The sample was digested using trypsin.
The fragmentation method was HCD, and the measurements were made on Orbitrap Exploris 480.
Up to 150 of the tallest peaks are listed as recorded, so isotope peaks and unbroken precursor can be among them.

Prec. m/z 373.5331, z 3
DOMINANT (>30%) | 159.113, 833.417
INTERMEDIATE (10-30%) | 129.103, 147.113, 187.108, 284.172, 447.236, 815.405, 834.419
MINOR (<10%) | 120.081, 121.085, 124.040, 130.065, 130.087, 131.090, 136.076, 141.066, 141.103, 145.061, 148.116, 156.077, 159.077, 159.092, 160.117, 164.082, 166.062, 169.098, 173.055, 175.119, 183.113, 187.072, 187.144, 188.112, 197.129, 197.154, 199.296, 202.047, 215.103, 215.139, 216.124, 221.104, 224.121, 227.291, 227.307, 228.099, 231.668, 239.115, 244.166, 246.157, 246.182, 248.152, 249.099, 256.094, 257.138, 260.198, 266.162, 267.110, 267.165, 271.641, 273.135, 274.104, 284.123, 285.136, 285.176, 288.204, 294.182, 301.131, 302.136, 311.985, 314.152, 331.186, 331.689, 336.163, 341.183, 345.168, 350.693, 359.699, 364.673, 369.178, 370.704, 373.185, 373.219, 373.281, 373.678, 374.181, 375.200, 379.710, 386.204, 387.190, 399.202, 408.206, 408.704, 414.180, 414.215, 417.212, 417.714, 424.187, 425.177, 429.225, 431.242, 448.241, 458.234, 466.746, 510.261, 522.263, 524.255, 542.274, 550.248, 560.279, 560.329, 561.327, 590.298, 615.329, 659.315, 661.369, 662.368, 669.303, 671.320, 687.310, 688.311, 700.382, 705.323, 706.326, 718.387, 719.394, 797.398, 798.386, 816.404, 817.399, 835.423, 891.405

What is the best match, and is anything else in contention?
VSVN[Deamidated]GTLYHK
Probability: 0.99
Also possible: none

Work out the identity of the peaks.
159.113 = a2+, 833.417 = y7+, 187.108 = b2+, 284.172 = y2+, 834.419 = y7+ iso1, 129.103 = y1-H2O+, 447.236 = y3+, 147.113 = y1+, 815.405 = y7-H2O+, 266.162 = y2-H2O+, 417.212 = y7++, 130.087 = y1-NH3+, 159.077 = internal GT, 718.387 = y6+, 301.131 = internal YH, 816.404 = y7-H2O+ iso1, 160.117 = a2+ iso1, 408.206 = y7-H2O++, 141.066 = internal GT-H2O, 169.098 = b2-H2O+, 187.144 = internal TL-CO, 661.369 = y5+, 136.076 = Y immonium, 466.746 = y8++, 719.394 = y6+ iso1, 274.104 = internal N[Deamidated]GT, 197.129 = internal TL-H2O, 414.215 = internal LYH, 256.094 = internal N[Deamidated]GT-H2O, 417.714 = y7++ iso1, 835.423 = y7+ iso2, 273.135 = internal YH-CO, 285.176 = y2+ iso1, 387.190 = internal N[Deamidated]GTL, 408.704 = y7-H2O++ iso1, 359.699 = y6++, 145.061 = internal N[Deamidated]G-CO, 448.241 = y3+ iso1, 700.382 = y6-H2O+, 429.225 = y3-H2O+, 188.112 = b2+ iso1, 510.261 = y9++, 302.136 = internal SVN[Deamidated], 173.055 = internal N[Deamidated]G, 662.368 = y5+ iso1, 215.103 = internal VN[Deamidated], 148.116 = y1+ iso1, 331.186 = y5++, 215.139 = internal TL, 350.693 = y6-H2O++, 284.123 = internal SVN[Deamidated]-H2O, 267.165 = y2-H2O+ iso1, 224.121 = y3++, 131.090 = y1-NH3+ iso1, 331.689 = y5++ iso1

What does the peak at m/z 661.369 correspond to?
The ion y5+ accounts for m/z 661.369: the last 5 residues (TLYHK), charge 1+.